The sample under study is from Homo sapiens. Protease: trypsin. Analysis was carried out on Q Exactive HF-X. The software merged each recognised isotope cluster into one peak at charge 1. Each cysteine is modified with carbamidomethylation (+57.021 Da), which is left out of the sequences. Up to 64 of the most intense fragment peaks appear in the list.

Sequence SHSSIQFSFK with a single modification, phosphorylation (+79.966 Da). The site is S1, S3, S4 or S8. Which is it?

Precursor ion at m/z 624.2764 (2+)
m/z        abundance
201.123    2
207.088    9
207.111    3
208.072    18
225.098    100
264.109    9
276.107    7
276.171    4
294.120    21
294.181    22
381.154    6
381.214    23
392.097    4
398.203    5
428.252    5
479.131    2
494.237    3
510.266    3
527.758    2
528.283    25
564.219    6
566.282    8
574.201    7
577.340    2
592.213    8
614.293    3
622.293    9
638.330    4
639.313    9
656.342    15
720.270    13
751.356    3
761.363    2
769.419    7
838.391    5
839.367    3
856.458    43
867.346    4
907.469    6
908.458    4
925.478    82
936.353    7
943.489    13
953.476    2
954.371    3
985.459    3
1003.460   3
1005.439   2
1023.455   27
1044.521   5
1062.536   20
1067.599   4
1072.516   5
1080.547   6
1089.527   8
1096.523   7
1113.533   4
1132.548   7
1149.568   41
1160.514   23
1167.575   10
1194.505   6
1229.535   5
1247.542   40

The site of modification is S3; the peptide is SHS[+79.9663]SIQFSFK. Fits S3, not S4: b3 at 392.097 and y7 at 856.458. Localization to S3 is in line with b2 at 225.098, y8 at 1023.455 and y9 at 1160.514; localization to S1 is not. Judged by y3 at 381.214, y4 at 528.283 and y7 at 856.458, the fit is to S3 and not to S8.

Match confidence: very high
Fragment matches: int(SI) = 201.123; b2-H2O = 207.088; b2 = 225.098; y2-H2O = 276.171; b3-H3PO4 = 294.120; y2 = 294.181; b4-H3PO4 = 381.154; y3 = 381.214; b3 = 392.097; b4 = 479.131; b5-H3PO4 = 494.237; y4-H2O = 510.266; y4 = 528.283; a5 = 564.219; b5-H2O = 574.201; b5 = 592.213; b6-H3PO4 = 622.293; y5-H2O = 638.330; y5-NH3 = 639.313; y5 = 656.342; b6 = 720.270; y6 = 769.419; y7 = 856.458; b7 = 867.346; y8-H3PO4 = 925.478; b8 = 954.371; b9-H3PO4 = 1003.460; y8-H2O = 1005.439; y8 = 1023.455; y9-H3PO4 = 1062.536; y9 = 1160.514; precursor = 1247.542